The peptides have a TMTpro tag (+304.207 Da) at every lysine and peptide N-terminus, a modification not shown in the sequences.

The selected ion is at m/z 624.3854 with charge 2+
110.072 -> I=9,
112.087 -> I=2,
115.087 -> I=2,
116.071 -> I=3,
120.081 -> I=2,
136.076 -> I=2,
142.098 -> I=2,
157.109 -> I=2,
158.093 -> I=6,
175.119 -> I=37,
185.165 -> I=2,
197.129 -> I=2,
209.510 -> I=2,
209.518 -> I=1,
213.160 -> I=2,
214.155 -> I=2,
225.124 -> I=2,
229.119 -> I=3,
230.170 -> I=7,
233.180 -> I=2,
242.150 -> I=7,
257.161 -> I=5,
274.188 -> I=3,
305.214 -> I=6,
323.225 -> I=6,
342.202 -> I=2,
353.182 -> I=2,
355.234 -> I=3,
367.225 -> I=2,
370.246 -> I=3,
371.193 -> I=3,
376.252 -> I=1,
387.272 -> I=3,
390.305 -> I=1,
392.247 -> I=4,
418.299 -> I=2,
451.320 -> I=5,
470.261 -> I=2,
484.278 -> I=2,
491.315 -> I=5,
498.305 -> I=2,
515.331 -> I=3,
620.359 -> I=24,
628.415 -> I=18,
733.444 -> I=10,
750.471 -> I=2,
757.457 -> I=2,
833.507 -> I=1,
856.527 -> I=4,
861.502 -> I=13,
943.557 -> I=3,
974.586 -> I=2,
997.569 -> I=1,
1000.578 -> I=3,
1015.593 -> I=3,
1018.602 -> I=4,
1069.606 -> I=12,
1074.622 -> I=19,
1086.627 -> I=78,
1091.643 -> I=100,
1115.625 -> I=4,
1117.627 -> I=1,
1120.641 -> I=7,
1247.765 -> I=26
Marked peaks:
175.119	y1+
1247.765	p+
620.359	b3+
628.415	y5+
861.502	b5+
733.444	b4+
305.214	intact tag
158.093	y1-NH3+
257.161	y2-NH3+
491.315	b2+
392.247	b1+
856.527	y7+
274.188	y2+
387.272	y3+
371.193	int(ELQ)
370.246	y3-NH3+
515.331	y4+
355.234	int(LQL)
974.586	b6+
757.457	y6+
112.087	immonium R-NH3
498.305	y4-NH3+
353.182	int(ELQ-H2O)
484.278	int(ELQL)
470.261	int(VELQ)
342.202	int(VEL)
157.109	y1-H2O+
833.507	a5+
Best hit: SVELQLVR 0.99
Modified residues: only the fixed ones
Theoretical neutral mass: 1246.7570 Da
Precursor mass error: -0.6 ppm
Bond coverage: 7 of 7
Taxon: Homo sapiens

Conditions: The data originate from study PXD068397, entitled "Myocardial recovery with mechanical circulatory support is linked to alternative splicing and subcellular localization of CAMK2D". Organism(s): Homo sapiens. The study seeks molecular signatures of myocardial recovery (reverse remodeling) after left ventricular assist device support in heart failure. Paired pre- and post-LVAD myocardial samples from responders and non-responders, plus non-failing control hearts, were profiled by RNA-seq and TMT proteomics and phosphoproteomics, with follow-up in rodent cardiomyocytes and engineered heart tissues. Proteolysis: trypsin. Note that the instrument was Q Exactive HF-X. These are deconvoluted peaks, so an ion of higher charge, the precursor included, can appear at its 1+ m/z.